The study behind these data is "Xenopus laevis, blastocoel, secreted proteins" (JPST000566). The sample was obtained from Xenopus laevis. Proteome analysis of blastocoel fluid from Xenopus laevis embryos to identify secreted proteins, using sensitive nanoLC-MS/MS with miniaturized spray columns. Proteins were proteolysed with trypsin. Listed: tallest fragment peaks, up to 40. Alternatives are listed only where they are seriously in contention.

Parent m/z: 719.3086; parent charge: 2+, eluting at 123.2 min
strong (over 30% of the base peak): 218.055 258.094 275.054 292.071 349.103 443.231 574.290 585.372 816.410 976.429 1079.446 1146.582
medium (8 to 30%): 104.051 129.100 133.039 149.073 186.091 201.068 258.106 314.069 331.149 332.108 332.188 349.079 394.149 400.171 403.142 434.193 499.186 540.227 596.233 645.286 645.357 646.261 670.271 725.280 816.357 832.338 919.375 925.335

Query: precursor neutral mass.
The expression (m/z − 1.00728) × 2 evaluates to 1436.603 Da.

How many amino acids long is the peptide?
Its length is 13 residues.

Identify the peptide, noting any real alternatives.
MC[+57.0215]GLC[+57.0215]GNANQNAK (confidence 99%)

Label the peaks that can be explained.
M immonium 104.05
y1-H2O 129.10
b2 292.07
int. C[+57.0215]GL 331.15
int. C[+57.0215]GN 332.11
y3 332.19
b3 349.10
int. C[+57.0215]GNA 403.14
y4-NH3 443.23
y5 574.29
y12-NH3++ 645.29
y6 645.36
y8 816.41
y9 976.43

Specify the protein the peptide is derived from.
IgGFc-binding protein (muc5acl.S, A0A8J0T7Q9), residues 1310 to 1322 (shared; other genes: 1).

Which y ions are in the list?
y3, y5, y6, y8 and y9.

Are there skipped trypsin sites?
The peptide contains none.